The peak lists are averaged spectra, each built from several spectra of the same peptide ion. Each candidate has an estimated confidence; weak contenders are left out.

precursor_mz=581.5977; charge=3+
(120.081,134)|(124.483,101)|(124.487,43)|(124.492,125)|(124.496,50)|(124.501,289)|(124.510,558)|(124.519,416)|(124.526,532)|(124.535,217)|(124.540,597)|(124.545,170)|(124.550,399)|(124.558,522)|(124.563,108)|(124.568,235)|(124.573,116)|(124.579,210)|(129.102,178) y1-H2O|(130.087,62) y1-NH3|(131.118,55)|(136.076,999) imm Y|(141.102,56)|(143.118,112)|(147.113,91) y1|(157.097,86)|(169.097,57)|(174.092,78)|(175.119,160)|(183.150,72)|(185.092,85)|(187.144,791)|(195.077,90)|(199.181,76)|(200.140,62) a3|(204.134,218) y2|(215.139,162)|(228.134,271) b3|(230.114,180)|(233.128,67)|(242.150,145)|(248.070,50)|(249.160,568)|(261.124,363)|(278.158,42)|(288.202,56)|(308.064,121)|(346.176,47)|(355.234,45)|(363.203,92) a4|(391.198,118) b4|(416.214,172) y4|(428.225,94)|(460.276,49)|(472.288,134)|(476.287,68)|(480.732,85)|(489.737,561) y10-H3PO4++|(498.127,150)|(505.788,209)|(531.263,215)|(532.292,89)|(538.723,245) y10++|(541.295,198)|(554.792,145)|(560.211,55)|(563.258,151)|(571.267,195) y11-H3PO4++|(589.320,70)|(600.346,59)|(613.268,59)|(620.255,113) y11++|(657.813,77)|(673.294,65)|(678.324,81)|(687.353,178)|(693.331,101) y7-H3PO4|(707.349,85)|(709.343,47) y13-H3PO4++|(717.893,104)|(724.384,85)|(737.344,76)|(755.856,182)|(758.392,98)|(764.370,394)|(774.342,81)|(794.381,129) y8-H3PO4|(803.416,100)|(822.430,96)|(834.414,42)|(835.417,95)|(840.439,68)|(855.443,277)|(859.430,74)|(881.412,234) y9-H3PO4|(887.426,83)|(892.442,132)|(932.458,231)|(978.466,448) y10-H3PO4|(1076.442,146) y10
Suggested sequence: GGIYLYPSTAS[+79.9663]HPDGK
Confidence: medium
Could also be: GGIYLYPST[+79.9663]ASHPDGK [very low]
Source protein: Fructose-1,6-bisphosphatase class 1 (fbp, P0A993)

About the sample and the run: Taxonomy: Escherichia coli. Fragmentation was done with HCD.